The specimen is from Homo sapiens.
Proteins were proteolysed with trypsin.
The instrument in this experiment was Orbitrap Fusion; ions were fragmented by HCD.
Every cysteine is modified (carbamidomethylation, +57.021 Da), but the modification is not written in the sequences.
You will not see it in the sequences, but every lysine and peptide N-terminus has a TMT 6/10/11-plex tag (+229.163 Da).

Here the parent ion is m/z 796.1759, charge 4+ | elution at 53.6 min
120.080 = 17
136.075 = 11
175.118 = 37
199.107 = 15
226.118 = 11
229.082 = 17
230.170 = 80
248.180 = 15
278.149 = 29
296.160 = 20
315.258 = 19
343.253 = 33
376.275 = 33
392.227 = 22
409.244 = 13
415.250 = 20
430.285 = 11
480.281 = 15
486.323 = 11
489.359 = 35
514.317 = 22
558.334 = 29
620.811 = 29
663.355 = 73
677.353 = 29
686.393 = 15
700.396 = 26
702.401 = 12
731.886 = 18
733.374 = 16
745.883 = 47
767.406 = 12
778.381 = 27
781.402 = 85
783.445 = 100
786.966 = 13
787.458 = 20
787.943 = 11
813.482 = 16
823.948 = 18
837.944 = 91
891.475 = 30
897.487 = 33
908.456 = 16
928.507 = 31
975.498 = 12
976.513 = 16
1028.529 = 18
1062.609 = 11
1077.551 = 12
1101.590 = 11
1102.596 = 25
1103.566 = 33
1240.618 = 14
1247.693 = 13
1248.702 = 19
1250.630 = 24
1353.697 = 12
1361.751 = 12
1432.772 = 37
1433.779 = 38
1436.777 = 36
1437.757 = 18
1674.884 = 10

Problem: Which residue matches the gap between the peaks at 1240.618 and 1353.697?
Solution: The residue matching the gap of 113.079 is leucine or isoleucine (L/I), residue mass 113.084.

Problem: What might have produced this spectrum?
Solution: CITELEQHLHAIPPTLAMNPQAQALR
Probability correct: 98%
Alternative assignments: none

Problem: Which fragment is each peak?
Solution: 175.118 -> y1; 230.170 -> cleaved tag; 278.149 -> PPT-H2O internal; 296.160 -> PPT internal; 392.227 -> y7^2+; 409.244 -> IPPT internal; 480.281 -> PPTLA internal; 558.334 -> y5; 620.811 -> b8^2+; 677.353 -> b9^2+; 686.393 -> y6; 733.374 -> b4; 745.883 -> b10^2+; 781.402 -> b11^2+; 783.445 -> y7; 837.944 -> b12^2+; 897.487 -> y8; 975.498 -> b6; 976.513 -> b15-H2O^2+; 1028.529 -> y9; 1103.566 -> b7; 1240.618 -> b8; 1353.697 -> b9; 1674.884 -> b12